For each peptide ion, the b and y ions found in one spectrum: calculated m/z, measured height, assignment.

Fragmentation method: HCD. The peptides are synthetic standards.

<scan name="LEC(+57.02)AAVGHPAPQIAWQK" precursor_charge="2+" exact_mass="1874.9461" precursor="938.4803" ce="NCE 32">
<mz_array>1601.7893 1473.7961 1415.7100 1402.7590 1344.6729 1331.7219 1232.6534 1231.5889 1175.6320 1038.5731 1006.4775 941.5203 935.4404 881.9383 870.4832 838.3876 817.4170 801.3983 773.4304 737.4017 708.3586 701.8831 701.3287 672.8401 666.3646 645.3719 644.3073 616.2980 545.2388 532.2878 474.2017 461.2507 403.1646 275.1714 243.1339 147.1128</mz_array>
<intensity_array>11 2 33 10 15 12 46 14 14 100 23 7 5 4 57 51 14 4 5 4 5 5 12 5 5 10 12 21 30 38 17 43 26 30 16 12</intensity_array>
<label>"b15" "y14" "b14" "y13" "b13" "y12" "y11" "b12" "y10" "y9" "b10" "y8" "b9" "y16++" "y7" "b8" "y15++" "b15++" "y6" "y14++" "b14++" "y13++" "b7" "b13++" "y12++" "y5" "b6" "b12++" "b5" "y4" "b4" "y3" "b3" "y2" "b2" "y1"</label>
</scan>

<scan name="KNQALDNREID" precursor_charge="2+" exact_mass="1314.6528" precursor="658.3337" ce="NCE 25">
<mz_array>1187.5651 1073.5222 945.4636 874.4265 761.3424 670.3519 646.3155 594.2862 591.8149 555.3250 535.2729 532.2725 470.7516 442.2408 371.2037 247.1288 243.1452</mz_array>
<intensity_array>41 20 22 22 25 49 66 15 100 10 22 3 3 8 7 3 10</intensity_array>
<label>"y10" "y9" "y8" "y7" "y6" "b6" "y5" "y10++" "b10++" "b5" "b9++" "y4" "b8++" "b4" "b3" "y2" "b2"</label>
</scan>

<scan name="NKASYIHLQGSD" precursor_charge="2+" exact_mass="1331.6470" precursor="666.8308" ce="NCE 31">
<mz_array>1090.5164 1055.5632 1019.4792 932.4472 927.5047 814.4206 769.3839 677.3617 656.2998 609.8093 600.3120 564.2776 556.7960 528.2853 519.2409 464.2560 407.7140 406.1569 401.2143 314.1823 278.0983 243.1452 221.0768 134.0448</mz_array>
<intensity_array>100 5 71 12 19 27 26 19 65 21 10 9 13 31 21 8 20 23 8 49 7 52 10 7</intensity_array>
<label>"y10" "b9" "y9" "y8" "b8" "b7" "y7" "b6" "y6" "y11++" "b11++" "b5" "b10++" "b9++" "y5" "b8++" "b7++" "y4" "b4" "b3" "y3" "b2" "y2" "y1"</label>
</scan>

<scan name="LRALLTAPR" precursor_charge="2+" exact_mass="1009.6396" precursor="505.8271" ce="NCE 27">
<mz_array>836.5353 741.4617 739.4825 670.4246 668.4454 567.3977 557.3406 454.3136 444.2565 343.2088 341.2296 284.2025 272.1717 270.1924 175.1190</mz_array>
<intensity_array>10 77 61 16 10 6 24 4 25 11 7 100 19 30 58</intensity_array>
<label>"b8" "y7" "b7" "y6" "b6" "b5" "y5" "b4" "y4" "y3" "b3" "b5++" "y2" "b2" "y1"</label>
</scan>

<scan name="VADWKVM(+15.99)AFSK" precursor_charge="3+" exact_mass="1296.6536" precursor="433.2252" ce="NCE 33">
<mz_array>1012.5284 826.4492 698.3542 599.7999 599.2858 564.2813 506.7679 452.2504 413.7282 381.2133 286.1397 234.1448 171.1128 147.1128</mz_array>
<intensity_array>8 53 100 26 38 24 51 36 30 21 4 54 43 40</intensity_array>
<label>"y8" "y7" "y6" "y10++" "y5" "y9++" "y8++" "y4" "y7++" "y3" "b3" "y2" "b2" "y1"</label>
</scan>

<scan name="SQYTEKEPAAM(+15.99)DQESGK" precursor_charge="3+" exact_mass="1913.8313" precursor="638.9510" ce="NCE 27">
<mz_array>1178.4994 1105.5160 1049.4568 1034.4789 952.4041 881.3669 866.3890 850.3776 810.3298 768.8459 737.3464 718.3221 663.2944 653.8008 553.2617 548.2675 525.2321 517.7431 482.2245 480.2089 441.1871 420.2089 405.6685 379.1612 369.1768 291.1663 216.0979 204.1343</mz_array>
<intensity_array>4 1 19 2 3 11 6 100 10 33 3 9 9 8 2 5 13 2 2 2 6 3 3 7 1 5 63 2</intensity_array>
<label>"y11" "b10" "y10" "b9" "y9" "y8" "b7" "y15++" "y7" "y14++" "b6" "y13++" "y6" "y12++" "b10++" "y5" "y10++" "b9++" "b8++" "b4" "y8++" "y4" "y7++" "b3" "b6++" "y3" "b2" "y2"</label>
</scan>

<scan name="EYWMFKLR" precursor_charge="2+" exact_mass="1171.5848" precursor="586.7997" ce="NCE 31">
<mz_array>1043.5496 998.4804 880.4862 694.4069 610.2330 563.3664 522.2784 479.1925 440.7467 416.2980 347.7071 293.1132 288.2030 175.1190</mz_array>
<intensity_array>4 1 82 100 2 82 17 11 41 27 7 18 15 17</intensity_array>
<label>"y7" "b7" "y6" "y5" "b4" "y4" "y7++" "b3" "y6++" "y3" "y5++" "b2" "y2" "y1"</label>
</scan>

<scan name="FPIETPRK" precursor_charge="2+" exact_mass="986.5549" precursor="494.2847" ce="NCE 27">
<mz_array>840.4938 743.4410 630.3569 501.3144 487.2551 420.7505 400.2667 372.2242 358.2125 245.1284 147.1128</mz_array>
<intensity_array>8 36 31 12 4 100 5 8 4 14 1</intensity_array>
<label>"y7" "y6" "y5" "y4" "b4" "y7++" "y3" "y6++" "b3" "b2" "y1"</label>
</scan>